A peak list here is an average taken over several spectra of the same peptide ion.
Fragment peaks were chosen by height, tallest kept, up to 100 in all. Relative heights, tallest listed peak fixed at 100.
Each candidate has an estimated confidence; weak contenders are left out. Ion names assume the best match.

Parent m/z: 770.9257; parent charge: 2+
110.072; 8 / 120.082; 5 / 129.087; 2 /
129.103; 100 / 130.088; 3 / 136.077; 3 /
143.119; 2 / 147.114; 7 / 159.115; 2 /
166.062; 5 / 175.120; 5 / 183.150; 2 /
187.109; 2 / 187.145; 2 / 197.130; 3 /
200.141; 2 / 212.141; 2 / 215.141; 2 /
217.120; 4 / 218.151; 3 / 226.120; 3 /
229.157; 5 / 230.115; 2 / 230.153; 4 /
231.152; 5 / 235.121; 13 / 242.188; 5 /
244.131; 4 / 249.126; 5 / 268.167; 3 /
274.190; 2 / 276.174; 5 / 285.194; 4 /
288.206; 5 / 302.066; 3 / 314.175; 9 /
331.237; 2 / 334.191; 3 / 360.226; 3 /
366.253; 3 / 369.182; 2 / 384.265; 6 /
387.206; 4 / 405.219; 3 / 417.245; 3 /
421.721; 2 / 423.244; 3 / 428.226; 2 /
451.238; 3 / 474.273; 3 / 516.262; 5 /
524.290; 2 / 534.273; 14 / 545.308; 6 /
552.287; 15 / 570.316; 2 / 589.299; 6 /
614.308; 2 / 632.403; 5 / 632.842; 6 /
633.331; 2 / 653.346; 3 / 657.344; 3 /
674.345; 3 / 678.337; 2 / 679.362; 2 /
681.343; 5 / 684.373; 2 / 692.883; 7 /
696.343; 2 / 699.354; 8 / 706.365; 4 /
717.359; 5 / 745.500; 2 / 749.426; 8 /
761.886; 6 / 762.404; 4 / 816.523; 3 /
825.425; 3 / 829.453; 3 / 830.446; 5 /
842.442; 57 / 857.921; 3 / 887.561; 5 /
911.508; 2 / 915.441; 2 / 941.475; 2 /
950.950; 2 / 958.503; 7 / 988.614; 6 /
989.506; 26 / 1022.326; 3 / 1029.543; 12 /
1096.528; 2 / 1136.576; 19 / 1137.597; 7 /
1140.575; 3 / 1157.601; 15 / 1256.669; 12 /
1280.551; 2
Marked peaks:
129.10  a1+
1157.60  y10+
1029.54  y9+
1256.67  y11+
699.35  y6-H2O+
958.50  y8+
692.88  y12++
589.30  y5+
384.27  b3+
175.12  y1+
288.21  y2+
717.36  y6+
830.45  y7+
285.19  b2+
268.17  b2-NH3+
366.25  b3-H2O+
1140.58  y10-NH3+
417.25  y3+
941.48  y8-NH3+
684.37  y12-NH3++
Proposed peptide: [Carbamyl]-LKVQAQIQGDEIR (confidence 0.95)
Chemical formula: C65H113N21O22
Share of listed intensity explained: 34%
Bonds covered: 11 of 12
Protein match: Nucleotide-binding protein YajQ (yajQ, P0A8E7)
Protein's organism: Escherichia coli
Residues the ladder does not order: G9-D10

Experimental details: The specimen is from Escherichia coli. Note that fragmentation was by HCD.